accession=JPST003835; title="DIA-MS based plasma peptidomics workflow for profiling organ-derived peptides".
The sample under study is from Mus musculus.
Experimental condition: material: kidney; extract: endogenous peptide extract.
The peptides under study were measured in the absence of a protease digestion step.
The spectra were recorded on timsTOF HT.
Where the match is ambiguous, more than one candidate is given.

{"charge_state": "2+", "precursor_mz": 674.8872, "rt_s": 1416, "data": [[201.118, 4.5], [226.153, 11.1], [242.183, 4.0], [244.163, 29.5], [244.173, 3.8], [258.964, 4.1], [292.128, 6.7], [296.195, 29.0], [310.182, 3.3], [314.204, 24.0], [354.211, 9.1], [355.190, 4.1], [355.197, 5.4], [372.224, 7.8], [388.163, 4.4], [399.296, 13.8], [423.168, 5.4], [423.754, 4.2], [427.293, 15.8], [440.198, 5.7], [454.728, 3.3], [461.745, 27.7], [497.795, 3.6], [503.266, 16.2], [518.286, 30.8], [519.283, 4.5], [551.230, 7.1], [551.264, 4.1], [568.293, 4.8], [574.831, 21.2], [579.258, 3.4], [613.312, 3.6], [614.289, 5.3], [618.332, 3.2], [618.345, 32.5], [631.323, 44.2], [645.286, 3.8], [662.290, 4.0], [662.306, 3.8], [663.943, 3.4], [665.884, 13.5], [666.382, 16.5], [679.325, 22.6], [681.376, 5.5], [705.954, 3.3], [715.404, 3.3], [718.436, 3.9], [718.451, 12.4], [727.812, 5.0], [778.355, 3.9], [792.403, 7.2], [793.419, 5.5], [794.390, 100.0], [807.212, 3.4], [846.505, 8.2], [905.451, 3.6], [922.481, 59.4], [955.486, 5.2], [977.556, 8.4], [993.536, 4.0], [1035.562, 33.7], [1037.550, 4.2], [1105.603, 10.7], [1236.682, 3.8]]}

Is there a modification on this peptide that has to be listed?
No, none to report.

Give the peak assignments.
[(244.163, "y2 +PK"), (372.224, "y3 +Q"), (503.266, "y4 +M"), (631.323, "y5 +Q"), (794.390, "y6 +Y"), (922.481, "y7 +K"), (461.745, "y7++"), (1035.562, "y8 +L"), (518.286, "y8++"), (574.831, "y9++ +I"), (618.345, "y10++ +S"), (314.204, "b3 +LSI"), (427.293, "b4 +L"), (718.451, "b6 +KY"), (846.505, "b7 +Q"), (423.754, "b7++"), (977.556, "b8 +M"), (1105.603, "b9 +Q"), (226.153, "y2-H2O"), (354.211, "y3-H2O"), (355.197, "y3-NH3"), (614.289, "y5-NH3"), (905.451, "y7-NH3"), (296.195, "b3-H2O"), (399.296, "a4"), (665.884, "precursor-H2O++"), (666.382, "precursor-NH3++"), (292.128, "int(YQ)"), (388.163, "int(QMQ)"), (423.168, "int(YQM)"), (551.230, "int(YQMQ)"), (551.264, "int(KYQM)")]

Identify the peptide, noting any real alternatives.
LSILKYQMQPK - very strong

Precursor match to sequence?
The deviation from the calculated m/z of 674.8865 is +1.0 ppm.

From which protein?
Lambda-crystallin homolog (Cryl1, Q99KP3), residues 309 to 319.

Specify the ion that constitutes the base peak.
The signal at m/z 794.390 is annotated y6: the last 6 residues (YQMQPK), charge 1+.